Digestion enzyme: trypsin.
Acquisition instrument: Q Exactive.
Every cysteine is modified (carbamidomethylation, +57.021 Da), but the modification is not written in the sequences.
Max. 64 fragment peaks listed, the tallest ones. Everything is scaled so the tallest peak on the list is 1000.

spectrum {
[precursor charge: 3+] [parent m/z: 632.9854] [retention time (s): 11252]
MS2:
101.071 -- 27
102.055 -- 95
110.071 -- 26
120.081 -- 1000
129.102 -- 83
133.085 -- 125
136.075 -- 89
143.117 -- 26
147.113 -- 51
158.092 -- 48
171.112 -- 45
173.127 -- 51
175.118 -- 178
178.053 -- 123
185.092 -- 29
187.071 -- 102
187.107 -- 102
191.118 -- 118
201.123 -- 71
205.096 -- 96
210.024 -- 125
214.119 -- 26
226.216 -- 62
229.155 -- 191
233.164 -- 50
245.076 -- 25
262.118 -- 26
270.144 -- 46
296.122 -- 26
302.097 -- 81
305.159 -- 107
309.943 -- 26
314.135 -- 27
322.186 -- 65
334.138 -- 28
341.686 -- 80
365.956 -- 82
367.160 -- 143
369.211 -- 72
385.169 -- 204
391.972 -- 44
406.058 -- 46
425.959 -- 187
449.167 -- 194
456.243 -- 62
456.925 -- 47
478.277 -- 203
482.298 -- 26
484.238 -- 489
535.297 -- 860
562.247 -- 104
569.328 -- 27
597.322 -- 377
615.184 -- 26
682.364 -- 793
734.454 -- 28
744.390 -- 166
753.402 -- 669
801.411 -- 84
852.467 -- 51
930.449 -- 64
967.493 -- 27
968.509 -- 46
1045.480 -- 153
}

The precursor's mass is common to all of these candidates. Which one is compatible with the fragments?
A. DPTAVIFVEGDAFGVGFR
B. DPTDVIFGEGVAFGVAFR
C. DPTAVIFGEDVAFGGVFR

Select C (DPTAVIFGEDVAFGGVFR). The b and y ions that match come to 12 for A, 3 for B and 17 for C.

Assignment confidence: 0.99
Assigned peaks: {"175.118": "y1 +R", "322.186": "y2 +F", "478.277": "y4 +GV", "535.297": "y5 +G", "682.364": "y6 +F", "341.686": "y6++", "753.402": "y7 +A", "852.467": "y8 +V", "967.493": "y9 +D", "314.135": "b3 +DPT", "385.169": "b4 +A", "484.238": "b5 +V", "597.322": "b6 +I", "744.390": "b7 +F", "801.411": "b8 +G", "930.449": "b9 +E", "1045.480": "b10 +D", "158.092": "y1-NH3", "305.159": "y2-NH3", "296.122": "b3-H2O", "367.160": "b4-H2O", "185.092": "a2", "456.243": "a5", "569.328": "a6", "143.117": "internal-AV-CO", "171.112": "internal-AV", "187.071": "internal-GE", "205.096": "internal-FG", "214.119": "internal-GGV", "245.076": "internal-ED", "262.118": "internal-FGG", "270.144": "internal-PTA", "302.097": "internal-GED", "334.138": "internal-FGE", "369.211": "internal-PTAV", "449.167": "internal-FGED", "482.298": "internal-PTAVI", "102.055": "Imm-E", "120.081": "Imm-F"}